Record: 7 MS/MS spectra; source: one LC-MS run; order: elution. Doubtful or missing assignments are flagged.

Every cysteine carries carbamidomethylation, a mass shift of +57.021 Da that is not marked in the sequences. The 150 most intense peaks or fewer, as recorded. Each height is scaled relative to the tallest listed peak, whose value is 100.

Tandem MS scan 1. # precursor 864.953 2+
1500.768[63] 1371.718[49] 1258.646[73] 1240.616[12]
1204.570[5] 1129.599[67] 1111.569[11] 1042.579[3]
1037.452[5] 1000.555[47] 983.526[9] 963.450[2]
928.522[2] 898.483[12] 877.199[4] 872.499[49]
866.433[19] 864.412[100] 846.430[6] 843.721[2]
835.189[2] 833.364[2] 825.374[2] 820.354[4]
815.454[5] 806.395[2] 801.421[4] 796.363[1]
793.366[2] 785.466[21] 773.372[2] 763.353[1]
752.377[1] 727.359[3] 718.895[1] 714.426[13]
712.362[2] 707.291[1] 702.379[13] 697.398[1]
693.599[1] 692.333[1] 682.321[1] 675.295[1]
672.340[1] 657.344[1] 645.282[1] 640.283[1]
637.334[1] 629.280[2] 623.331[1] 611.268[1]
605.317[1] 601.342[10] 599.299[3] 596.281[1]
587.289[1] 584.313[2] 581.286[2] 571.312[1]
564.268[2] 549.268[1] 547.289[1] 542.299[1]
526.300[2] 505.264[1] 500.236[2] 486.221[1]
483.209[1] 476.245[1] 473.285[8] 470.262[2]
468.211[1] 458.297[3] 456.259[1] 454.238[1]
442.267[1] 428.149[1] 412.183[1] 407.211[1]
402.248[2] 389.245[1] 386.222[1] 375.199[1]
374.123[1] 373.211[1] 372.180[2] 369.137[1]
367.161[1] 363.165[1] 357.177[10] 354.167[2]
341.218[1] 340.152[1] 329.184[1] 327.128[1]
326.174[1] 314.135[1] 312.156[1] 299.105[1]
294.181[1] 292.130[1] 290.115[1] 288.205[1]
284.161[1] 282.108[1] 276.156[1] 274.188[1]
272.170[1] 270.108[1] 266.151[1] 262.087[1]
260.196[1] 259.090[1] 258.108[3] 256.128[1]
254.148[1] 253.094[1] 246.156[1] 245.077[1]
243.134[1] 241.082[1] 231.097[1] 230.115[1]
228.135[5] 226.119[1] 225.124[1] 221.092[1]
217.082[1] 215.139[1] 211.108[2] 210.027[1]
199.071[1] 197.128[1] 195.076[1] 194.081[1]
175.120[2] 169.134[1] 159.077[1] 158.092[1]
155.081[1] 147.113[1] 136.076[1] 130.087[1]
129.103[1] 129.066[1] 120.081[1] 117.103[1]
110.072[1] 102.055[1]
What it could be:
#1 VQELEEQSALQAQVR selected as M+1, probability 0.99
Modifications: none
Explained intensity: 61%
Bond coverage: 13 of 14
Annotated peaks:
102.055,immonium E
158.092,y(1)-NH3
159.077,internal-SA
175.120,y(1)
211.108,b(2)-NH3
215.139,internal-EL-CO
225.124,internal-EL-H2O
228.135,b(2)
230.115,internal-QE-CO
243.134,internal-EL
258.108,internal-QE
274.188,y(2)
329.184,a(3)
340.152,b(3)-NH3
354.167,internal-ELE-H2O
357.177,b(3)
372.180,internal-ELE
402.248,y(3)
442.267,a(4)
456.259,y(4)-NH3
470.262,b(4)
473.285,y(4)
500.236,internal-QELE
571.312,a(5)
584.313,y(5)-NH3
599.299,b(5)
601.342,y(5)
697.398,y(6)-NH3
714.426,y(6)
785.466,y(7)
872.499,y(8)
983.526,y(9)-NH3
1000.555,y(9)
1129.599,y(10)
1258.646,y(11)
1371.718,y(12)
1500.768,y(13)

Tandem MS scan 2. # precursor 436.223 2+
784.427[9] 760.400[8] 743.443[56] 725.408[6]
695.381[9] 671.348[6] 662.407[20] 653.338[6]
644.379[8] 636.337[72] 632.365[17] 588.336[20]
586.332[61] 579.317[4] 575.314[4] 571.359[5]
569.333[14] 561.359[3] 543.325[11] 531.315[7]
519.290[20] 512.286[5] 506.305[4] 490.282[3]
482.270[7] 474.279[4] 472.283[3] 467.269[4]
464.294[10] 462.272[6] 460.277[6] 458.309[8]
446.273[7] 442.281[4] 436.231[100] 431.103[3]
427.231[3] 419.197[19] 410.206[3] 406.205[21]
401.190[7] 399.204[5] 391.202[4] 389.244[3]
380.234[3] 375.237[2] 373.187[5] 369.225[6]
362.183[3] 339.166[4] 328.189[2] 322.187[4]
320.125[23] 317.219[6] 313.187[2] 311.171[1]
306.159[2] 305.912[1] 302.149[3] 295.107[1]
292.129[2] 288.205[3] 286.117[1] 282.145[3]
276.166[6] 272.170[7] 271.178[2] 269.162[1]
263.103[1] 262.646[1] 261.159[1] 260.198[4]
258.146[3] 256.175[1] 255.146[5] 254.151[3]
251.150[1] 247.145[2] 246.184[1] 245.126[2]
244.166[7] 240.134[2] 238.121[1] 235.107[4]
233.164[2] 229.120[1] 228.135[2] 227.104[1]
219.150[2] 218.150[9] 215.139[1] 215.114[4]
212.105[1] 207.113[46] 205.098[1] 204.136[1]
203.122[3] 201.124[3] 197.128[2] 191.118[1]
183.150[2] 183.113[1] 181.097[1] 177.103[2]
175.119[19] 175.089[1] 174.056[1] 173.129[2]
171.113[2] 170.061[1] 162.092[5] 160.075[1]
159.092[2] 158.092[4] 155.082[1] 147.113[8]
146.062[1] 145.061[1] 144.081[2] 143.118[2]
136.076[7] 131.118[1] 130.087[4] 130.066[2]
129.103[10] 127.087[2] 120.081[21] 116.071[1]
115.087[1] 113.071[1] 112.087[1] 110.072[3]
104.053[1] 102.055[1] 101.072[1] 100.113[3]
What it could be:
#1 SFGDFVAK selected as M+1, probability 0.99
Modifications: none
Explained intensity: 26%
Bond coverage: 6 of 7
Annotated peaks:
120.081,immonium F
129.103,y(1)-H2O
130.087,y(1)-NH3
147.113,y(1)
201.124,y(2)-NH3
207.113,a(2)
218.150,y(2)
235.107,b(2)
292.129,b(3)
317.219,y(3)
320.125,internal-FGD
419.197,internal-GDFV
464.294,y(4)
579.317,y(5)
636.337,y(6)

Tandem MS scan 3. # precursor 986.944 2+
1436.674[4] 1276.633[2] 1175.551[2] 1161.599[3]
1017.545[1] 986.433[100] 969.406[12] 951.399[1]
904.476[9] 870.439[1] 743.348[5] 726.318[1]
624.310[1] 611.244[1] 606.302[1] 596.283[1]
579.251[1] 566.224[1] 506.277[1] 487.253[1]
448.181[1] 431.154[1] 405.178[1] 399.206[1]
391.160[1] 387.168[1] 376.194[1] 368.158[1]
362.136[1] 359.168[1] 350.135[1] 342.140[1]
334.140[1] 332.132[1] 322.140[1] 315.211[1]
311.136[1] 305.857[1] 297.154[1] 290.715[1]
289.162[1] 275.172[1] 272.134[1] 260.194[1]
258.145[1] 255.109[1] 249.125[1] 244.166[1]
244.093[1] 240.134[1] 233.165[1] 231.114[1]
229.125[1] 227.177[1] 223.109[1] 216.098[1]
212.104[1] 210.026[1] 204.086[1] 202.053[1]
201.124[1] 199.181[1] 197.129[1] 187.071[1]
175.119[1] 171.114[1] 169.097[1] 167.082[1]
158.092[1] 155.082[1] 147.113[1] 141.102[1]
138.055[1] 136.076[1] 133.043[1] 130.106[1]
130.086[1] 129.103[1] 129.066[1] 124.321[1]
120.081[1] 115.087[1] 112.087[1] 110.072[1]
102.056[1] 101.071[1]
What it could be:
#1 ADYGECDSGLPMAVMTVR selected as M+1, probability 0.90
Modifications: only the fixed ones
Explained intensity: 77%
Bond coverage: 7 of 17
Source protein: Bacterial alpha-2-macroglobulin MG10 domain-containing protein (BN1205_038390, B9QNR2)
Location: 672-689
Annotated peaks:
102.056,immonium E
112.087,immonium R-NH3
133.043,immonium C(cam)
136.076,immonium Y
158.092,y(1)-NH3
171.114,internal-GL
175.119,y(1)
187.071,b(2)
201.124,internal-TV
231.114,internal-VM
240.134,internal-SGL-H2O
258.145,internal-SGL
322.140,a(3)
350.135,b(3)
399.206,internal-GLPM
506.277,y(4)
904.476,y(8)
986.433,precursor²⁺
1276.633,y(12)
1436.674,y(13)

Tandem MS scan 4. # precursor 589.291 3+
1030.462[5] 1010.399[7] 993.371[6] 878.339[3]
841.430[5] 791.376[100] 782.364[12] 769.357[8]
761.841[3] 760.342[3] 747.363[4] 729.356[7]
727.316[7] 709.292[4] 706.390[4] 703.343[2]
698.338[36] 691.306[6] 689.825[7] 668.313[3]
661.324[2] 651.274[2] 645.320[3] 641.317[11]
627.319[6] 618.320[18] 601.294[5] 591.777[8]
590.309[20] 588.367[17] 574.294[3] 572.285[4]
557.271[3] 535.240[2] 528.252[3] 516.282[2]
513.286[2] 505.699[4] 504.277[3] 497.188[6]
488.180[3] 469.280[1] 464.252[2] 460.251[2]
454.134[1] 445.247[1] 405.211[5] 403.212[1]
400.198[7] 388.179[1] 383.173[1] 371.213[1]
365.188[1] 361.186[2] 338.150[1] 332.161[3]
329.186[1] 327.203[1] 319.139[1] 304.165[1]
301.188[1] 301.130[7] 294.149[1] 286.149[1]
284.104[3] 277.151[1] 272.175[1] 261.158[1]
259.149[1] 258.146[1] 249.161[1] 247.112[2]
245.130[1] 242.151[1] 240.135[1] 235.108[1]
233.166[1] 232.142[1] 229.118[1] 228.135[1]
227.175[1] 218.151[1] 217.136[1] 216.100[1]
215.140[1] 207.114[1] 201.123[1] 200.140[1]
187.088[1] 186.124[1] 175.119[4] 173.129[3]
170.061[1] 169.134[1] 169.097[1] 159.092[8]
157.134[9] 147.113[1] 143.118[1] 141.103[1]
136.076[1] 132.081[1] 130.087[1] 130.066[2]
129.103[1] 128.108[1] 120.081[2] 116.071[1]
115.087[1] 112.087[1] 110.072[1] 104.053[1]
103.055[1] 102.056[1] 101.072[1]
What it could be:
#1 AIWNVINWENVTER and a sodium ion in place of a proton (+21.982 Da), position not fixed by the fragments, probability 0.90
Source protein: Superoxide dismutase [Mn], mitochondrial (SOD2, P04179)
Location: 203-216
Annotated peaks:
102.056,immonium E
112.087,immonium R-NH3
157.134,a(2)
159.092,immonium W
173.129,internal-VT-CO
175.119,y(1)
200.140,internal-IN-CO
201.123,internal-VT
228.135,internal-IN
286.149,y(2)-H2O
301.130,internal-WN
304.165,y(2)
327.203,internal-NVI
371.213,b(3)
388.179,y(3)-NH3
400.198,internal-WNV
405.211,y(3)
504.277,y(4)
513.286,internal-IWNV
535.240,y(8)²⁺
591.777,y(9)²⁺
601.294,y(5)-NH3
618.320,y(5)
641.317,y(10)²⁺
689.825,y(11)-NH3²⁺
698.338,y(11)²⁺
769.357,y(6)
782.364,y(12)-H2O²⁺
791.376,y(12)²⁺

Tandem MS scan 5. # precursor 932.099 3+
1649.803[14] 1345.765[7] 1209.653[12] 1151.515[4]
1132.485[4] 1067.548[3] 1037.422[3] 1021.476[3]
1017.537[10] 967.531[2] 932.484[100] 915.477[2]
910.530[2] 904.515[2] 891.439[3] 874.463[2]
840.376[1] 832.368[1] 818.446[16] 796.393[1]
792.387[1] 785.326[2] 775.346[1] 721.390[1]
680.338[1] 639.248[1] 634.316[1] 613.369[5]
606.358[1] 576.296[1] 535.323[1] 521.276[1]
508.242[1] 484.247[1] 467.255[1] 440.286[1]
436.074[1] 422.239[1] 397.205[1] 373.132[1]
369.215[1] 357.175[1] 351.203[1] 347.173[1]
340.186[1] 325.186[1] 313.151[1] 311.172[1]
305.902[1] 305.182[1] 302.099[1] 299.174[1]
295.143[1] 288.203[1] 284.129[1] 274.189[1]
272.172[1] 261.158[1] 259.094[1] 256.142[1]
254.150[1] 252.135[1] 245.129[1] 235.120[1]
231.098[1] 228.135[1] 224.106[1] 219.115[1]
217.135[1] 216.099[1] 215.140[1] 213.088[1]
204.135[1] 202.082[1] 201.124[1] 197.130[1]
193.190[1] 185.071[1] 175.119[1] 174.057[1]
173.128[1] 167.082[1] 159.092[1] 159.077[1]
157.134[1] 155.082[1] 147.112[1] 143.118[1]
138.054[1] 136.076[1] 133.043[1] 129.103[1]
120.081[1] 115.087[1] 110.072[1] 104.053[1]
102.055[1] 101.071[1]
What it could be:
#1 EEPVSNHDELMSNFFAQPDALAFGK selected as M+1, probability 0.50
#2 EEPVSNHDELMSN(deam)FFAQPDALAFGK, probability 0.40
The 1 Da shift has two readings: isotope or deamidation.
Annotated peaks under the best match:
101.071,immonium Q
102.055,a(1)
104.053,immonium M
110.072,immonium H
120.081,immonium F
129.103,y(1)-H2O
147.112,y(1)
204.135,y(2)
231.098,a(2)
259.094,b(2)
347.173,internal-FAQ
351.203,y(3)
422.239,y(4)
535.323,y(5)
606.358,y(6)
721.390,y(7)
775.346,b(7)-H2O
818.446,y(8)
1017.537,y(10)
1037.422,b(9)
1132.485,b(10)-H2O

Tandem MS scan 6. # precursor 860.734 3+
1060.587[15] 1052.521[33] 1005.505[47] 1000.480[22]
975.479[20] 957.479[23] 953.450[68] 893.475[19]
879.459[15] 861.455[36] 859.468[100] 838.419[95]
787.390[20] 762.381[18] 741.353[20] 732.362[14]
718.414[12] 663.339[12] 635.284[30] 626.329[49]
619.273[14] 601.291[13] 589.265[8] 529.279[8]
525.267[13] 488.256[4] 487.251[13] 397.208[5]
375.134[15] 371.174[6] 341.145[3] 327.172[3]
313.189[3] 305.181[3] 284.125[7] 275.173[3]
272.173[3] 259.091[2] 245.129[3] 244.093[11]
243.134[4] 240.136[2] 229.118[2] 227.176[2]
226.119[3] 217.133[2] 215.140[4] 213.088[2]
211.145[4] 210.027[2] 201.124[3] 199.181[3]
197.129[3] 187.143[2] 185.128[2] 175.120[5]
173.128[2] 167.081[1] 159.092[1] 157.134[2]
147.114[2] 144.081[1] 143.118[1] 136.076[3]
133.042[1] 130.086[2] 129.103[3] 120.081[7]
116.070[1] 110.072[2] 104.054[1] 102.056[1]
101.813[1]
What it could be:
#1 NEMYPFFQDLIEVDPLCYTGK selected as M+1, probability 0.85
Modifications: only the fixed ones
Explained intensity: 34%
Bond coverage: 8 of 20
Source protein: Phospholipase (BN1205_107790, B9QME1)
Location: 249-269
Annotated peaks:
102.056,immonium E
104.054,immonium M
120.081,immonium F
129.103,y(1)-H2O
130.086,y(1)-NH3
133.042,immonium C(cam)
136.076,immonium Y
147.114,y(1)
244.093,b(2)
305.181,y(3)
371.174,internal-PLC
375.134,b(3)
635.284,internal-PFFQD
741.353,y(6)
838.419,y(7)
953.450,y(8)
1052.521,y(9)

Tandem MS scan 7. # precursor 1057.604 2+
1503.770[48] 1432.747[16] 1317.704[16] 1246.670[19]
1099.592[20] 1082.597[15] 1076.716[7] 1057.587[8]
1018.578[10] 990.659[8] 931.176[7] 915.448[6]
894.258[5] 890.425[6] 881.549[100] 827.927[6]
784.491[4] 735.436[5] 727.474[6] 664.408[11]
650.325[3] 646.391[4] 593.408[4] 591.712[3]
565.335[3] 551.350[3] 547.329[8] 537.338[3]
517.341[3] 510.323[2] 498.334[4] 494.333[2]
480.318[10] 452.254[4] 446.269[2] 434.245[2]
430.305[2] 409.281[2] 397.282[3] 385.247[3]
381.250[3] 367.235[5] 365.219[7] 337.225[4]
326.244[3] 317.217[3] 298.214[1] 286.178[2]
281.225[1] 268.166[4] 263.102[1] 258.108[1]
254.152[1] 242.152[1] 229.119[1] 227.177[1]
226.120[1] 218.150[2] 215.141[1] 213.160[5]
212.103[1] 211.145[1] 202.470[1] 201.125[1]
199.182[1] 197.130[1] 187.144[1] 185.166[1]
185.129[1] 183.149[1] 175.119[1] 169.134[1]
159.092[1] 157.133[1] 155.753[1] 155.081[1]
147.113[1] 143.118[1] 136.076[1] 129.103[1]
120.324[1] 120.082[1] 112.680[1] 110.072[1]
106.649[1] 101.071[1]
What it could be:
#1 VLIATLADAFW(diox)PGPLSIVAK, probability 0.90
Modifications: dioxidation on W11
Explained intensity: 65%
Bond coverage: 16 of 19
Annotated peaks:
120.082,immonium F
129.103,y(1)-H2O
147.113,y(1)
155.081,internal-PG
157.133,internal-IA-CO
159.092,immonium W
183.149,internal-PL-CO
185.129,internal-IA
185.166,a(2)
187.144,internal-TL-CO
197.130,internal-TL-H2O
199.182,internal-LI-CO
201.125,y(2)-NH3
211.145,internal-PL
213.160,b(2)
215.141,internal-TL
218.150,y(2)
227.177,internal-LI
258.108,internal-ADA
268.166,internal-GPL
286.178,internal-IAT
298.214,internal-LIA
317.217,y(3)
326.244,b(3)
365.219,internal-PGPL
397.282,b(4)
430.305,y(4)
452.254,internal-PGPLS
480.318,b(5)-H2O
498.334,b(5)
517.341,y(5)
565.335,internal-PGPLSI
593.408,b(6)-H2O
727.474,y(7)
784.491,y(8)
881.549,y(9)
1082.597,y(10)-NH3
1246.670,y(11)
1317.704,y(12)
1432.747,y(13)
1503.770,y(14)

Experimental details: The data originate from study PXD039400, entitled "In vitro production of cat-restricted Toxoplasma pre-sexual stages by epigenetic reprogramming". Organisms in this study: Homo sapiens and Toxoplasma gondii RH. The proteins had been digested by trypsin. Measurements were performed with Q Exactive HF as the instrument.